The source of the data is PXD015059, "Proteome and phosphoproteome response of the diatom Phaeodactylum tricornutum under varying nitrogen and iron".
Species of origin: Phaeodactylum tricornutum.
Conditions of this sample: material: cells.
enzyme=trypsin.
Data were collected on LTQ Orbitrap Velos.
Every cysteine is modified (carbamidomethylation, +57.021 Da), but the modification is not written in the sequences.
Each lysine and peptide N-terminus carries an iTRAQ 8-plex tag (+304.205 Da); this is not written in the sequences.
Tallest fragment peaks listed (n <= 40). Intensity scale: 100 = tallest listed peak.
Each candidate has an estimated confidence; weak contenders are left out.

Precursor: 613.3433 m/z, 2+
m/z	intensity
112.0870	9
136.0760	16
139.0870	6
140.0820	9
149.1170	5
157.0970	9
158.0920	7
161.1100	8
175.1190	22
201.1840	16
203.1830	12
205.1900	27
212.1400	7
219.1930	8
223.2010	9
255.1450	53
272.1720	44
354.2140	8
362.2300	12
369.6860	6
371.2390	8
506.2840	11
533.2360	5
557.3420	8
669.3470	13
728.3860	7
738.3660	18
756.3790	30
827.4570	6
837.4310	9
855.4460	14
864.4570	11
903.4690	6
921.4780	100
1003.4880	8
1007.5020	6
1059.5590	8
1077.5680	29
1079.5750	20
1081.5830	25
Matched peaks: Imm-R-NH3 (112.0870), Imm-Y (136.0760), y1-NH3 (158.0920), y1 (175.1190), y2-NH3 (255.1450), y2 (272.1720), y3-NH3 (354.2140), b1 (362.2300), y3 (371.2390), b3 (506.2840), y5 (557.3420), b4 (669.3470), a5 (728.3860), b5-H2O (738.3660), b5 (756.3790), a6 (827.4570), b6-H2O (837.4310), b6 (855.4460), y8 (864.4570)
Top candidate: GGSYSVVPR
Confidence: 99%
Modifications: only the fixed ones; Matched intensity: 48%; Bonds covered: 7 of 8; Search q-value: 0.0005; Taxon: Phaeodactylum tricornutum